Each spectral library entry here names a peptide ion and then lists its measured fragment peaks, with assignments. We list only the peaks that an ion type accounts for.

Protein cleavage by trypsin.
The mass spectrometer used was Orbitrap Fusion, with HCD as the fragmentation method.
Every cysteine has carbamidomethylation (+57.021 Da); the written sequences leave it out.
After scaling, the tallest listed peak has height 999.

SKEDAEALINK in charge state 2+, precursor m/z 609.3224
129.10: 999 (y1-18)
130.09: 133 (y1-17)
147.11: 161 (y1)
198.12: 88 (b2-18)
216.13: 281 (b2)
244.13: 146 (y2-17)
261.16: 329 (y2)
345.18: 75 (b3)
374.24: 103 (y3)
460.20: 76 (b4)
487.32: 82 (y4)
558.36: 77 (y5)
565.81: 100 (y10^2)
758.44: 138 (y7)
844.40: 160 (b8)
873.47: 318 (y8)
957.49: 78 (b9)
1002.51: 428 (y9)
Confidence: 99%

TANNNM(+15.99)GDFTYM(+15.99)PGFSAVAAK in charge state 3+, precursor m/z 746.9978
120.08: 120 (F immonium)
129.10: 52 (y1-18)
136.08: 666 (Y immonium)
145.10: 73 (y3^2)
147.11: 75 (y1)
155.08: 49 (b2-18)
173.09: 50 (b2)
200.14: 45 (y2-18)
218.15: 61 (y2)
245.10: 34 (int. M(+15.99)P)
289.19: 45 (y3)
311.11: 74 (int. YM(+15.99))
388.26: 49 (y4)
424.24: 244 (y9^2)
459.29: 58 (y5)
460.22: 67 (int. PGFSA)
497.76: 60 (y10^2)
546.32: 77 (y6)
559.29: 104 (int. PGFSAV)
693.39: 58 (y7)
750.41: 141 (y8)
817.27: 39 (b8-17)
829.46: 32 (y9-18)
834.31: 93 (b8)
847.47: 999 (y9)
930.51: 36 (y10-64)
964.34: 33 (b9-17)
994.50: 75 (y10)
1064.40: 151 (b10-18)
1082.42: 35 (b10)
Confidence: 99%